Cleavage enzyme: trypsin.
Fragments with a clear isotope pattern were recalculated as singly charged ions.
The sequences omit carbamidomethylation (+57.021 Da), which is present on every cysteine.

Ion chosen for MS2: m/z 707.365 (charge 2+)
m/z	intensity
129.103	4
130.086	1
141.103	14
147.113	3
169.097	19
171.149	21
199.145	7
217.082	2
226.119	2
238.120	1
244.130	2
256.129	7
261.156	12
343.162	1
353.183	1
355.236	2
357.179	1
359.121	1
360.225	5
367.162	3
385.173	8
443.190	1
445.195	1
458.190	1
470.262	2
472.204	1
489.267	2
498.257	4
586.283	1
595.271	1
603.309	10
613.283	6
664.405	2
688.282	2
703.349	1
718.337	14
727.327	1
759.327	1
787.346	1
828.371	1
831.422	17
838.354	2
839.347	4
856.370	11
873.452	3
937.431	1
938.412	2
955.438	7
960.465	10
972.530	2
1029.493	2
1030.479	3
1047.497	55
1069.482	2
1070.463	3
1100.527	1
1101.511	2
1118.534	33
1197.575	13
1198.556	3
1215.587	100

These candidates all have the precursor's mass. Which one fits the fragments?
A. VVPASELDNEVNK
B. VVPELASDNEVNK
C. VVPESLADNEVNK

VVPASELDNEVNK, labeled A. b and y ions with a match: 12 for A, 9 for B and 9 for C.

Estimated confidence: 0.99
Peak labels: 147.11 [y1], 261.16 [y2], 360.23 [y3], 489.27 [y4], 603.31 [y5], 718.34 [y6], 831.42 [y7], 960.47 [y8], 1047.50 [y9], 1118.53 [y10], 1215.59 [y11], 199.15 [b2], 129.10 [y1-H2O], 130.09 [y1-NH3], 244.13 [y2-NH3], 586.28 [y5-NH3], 1029.49 [y9-H2O], 1030.48 [y9-NH3], 1100.53 [y10-H2O], 1101.51 [y10-NH3], 1197.58 [y11-H2O], 1198.56 [y11-NH3], 171.15 [a2], 141.10 [internal-PA-CO], 169.10 [internal-PA], 217.08 [internal-SE], 238.12 [internal-PAS-H2O], 256.13 [internal-PAS], 343.16 [internal-LDN], 359.12 [internal-DNE], 385.17 [internal-PASE], 445.20 [internal-SELD], 458.19 [internal-DNEV], 472.20 [internal-ELDN], 498.26 [internal-PASEL], 613.28 [internal-PASELD]